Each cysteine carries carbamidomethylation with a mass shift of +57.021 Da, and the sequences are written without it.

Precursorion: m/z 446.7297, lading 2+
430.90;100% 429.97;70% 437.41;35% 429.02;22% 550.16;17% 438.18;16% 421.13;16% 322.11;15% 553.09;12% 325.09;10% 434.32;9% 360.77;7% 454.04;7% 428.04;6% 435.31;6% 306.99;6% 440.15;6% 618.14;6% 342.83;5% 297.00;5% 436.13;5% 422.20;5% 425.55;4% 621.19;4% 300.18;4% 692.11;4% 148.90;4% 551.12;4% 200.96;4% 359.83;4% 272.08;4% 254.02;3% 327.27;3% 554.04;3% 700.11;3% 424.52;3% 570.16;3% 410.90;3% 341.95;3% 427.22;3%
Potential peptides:
#1 EAAAEVFR [0.99]
Molecular formula: C39H61N11O13 | Calculated monoisotopic mass: 891.4450 Da | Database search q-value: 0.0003 | From protein: 6-phosphogluconate dehydrogenase, decarboxylating (KP509_25G061600, A0A8T2RTT1) | Observed mass: 891.445 Da
Annotation: 322.11 = y2, 421.13 = y3, 550.16 = y4, 621.19 = y5, 200.96 = b2, 272.08 = b3, 254.02 = b3-18, 325.09 = b4-18, 454.04 = b5-18, 553.09 = b6-18, 437.41 = precursor-18^2+, 422.20 = y3 isotope, 551.12 = y4 isotope, 554.04 = b6-18 isotope

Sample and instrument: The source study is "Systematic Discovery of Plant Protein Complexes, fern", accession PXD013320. The sample material stems from Ceratopteris richardii. Conditions of this sample: run type: fraction series; material: frond extract; extract: native extract, size exclusion chromatography. The protein sample was treated with trypsin for digestion. Instrument used: Orbitrap Fusion. Fragment masses are of low resolution, good to about 0.5 m/z.